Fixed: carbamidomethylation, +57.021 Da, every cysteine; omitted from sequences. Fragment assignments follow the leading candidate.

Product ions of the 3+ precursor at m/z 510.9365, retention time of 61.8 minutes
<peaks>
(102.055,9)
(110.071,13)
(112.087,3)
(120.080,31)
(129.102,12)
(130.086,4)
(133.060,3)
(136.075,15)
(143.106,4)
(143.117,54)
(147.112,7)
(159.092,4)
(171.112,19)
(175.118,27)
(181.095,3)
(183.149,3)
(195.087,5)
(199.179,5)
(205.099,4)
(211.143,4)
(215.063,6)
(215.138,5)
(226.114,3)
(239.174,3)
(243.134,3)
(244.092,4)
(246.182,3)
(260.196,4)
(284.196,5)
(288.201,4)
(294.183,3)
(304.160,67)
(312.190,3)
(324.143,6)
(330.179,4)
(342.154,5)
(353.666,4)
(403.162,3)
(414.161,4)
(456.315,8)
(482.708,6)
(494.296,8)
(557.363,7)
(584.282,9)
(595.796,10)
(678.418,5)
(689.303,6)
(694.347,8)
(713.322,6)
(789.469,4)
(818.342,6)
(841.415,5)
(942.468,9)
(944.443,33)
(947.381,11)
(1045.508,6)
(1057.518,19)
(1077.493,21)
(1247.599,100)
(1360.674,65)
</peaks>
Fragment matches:
175.118,y1
304.160,y2
353.666,y5++
482.708,y7++
1077.493,y8
595.796,y9++
1247.599,y10
1360.674,y11
171.112,b2
284.196,b3
689.303,y5-NH3
818.342,y6-NH3
947.381,y7-NH3
678.418,b7-H2O
143.117,a2
215.138,internal LE-CO
243.134,internal LE
102.055,imm. E
112.087,imm. R-NH3
Peptide: GLLGLLEEMRDER [near certain]
PTMs: none | Monoisotopic mass: 1529.7872 Da | Error: +0.3 ppm | Explained intensity: 59% | Backbone bonds with an ion: 8 of 12 | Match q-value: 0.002 | Measured neutral mass: 1529.788 Da | Termini: one end was not made by the enzyme | Order not fixed by the main ion series: G1-L2, M9-D11

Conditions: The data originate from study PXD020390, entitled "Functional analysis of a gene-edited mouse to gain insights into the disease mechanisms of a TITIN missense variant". Organism of origin: Mus musculus. Conditions of this sample: material: heart. The digestion used trypsin. Instrument of acquisition: Q Exactive.